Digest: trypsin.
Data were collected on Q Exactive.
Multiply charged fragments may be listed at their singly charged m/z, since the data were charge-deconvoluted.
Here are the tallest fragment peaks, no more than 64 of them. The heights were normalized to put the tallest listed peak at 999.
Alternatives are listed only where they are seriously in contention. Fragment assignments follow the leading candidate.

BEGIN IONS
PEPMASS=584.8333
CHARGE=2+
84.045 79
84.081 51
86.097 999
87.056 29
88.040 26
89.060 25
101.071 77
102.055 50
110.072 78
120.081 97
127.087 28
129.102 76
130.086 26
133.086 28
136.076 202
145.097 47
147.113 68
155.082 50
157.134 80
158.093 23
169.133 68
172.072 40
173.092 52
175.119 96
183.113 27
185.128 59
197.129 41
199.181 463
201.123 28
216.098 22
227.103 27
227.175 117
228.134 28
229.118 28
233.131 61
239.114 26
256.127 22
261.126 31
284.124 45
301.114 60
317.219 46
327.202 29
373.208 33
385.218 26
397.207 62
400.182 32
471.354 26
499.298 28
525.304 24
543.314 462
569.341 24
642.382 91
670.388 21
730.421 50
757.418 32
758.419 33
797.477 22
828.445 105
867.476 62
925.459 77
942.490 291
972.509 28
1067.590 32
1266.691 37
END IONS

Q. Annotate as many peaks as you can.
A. {"84.045": "imm(E-18)", "84.081": "imm(K-17)", "86.097": "imm(L/I)", "87.056": "imm(N)", "102.055": "imm(E)", "129.102": "y1-18", "130.086": "y1-17", "147.113": "y1", "169.133": "int. VP-28", "172.072": "int. NG", "197.129": "int. VP", "199.181": "a2", "201.123": "int. EV-28", "227.103": "int. PE", "227.175": "b2", "228.134": "int. IN", "229.118": "int. EV", "284.124": "int. PEG", "301.114": "int. NGE", "317.219": "y3", "397.207": "int. PEGL", "400.182": "int. NGEV", "525.304": "y5-18", "543.314": "y5", "642.382": "y6", "828.445": "y8", "925.459": "y9-17", "942.490": "y9"}

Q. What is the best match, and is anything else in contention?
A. IINGEVPEGLK - 99%

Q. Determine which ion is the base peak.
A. What appears at m/z 86.097 is imm(L/I), namely the immonium ion of leucine or isoleucine.

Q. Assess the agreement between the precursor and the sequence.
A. That is an error of +1.8 ppm, since the calculated m/z is 584.8322.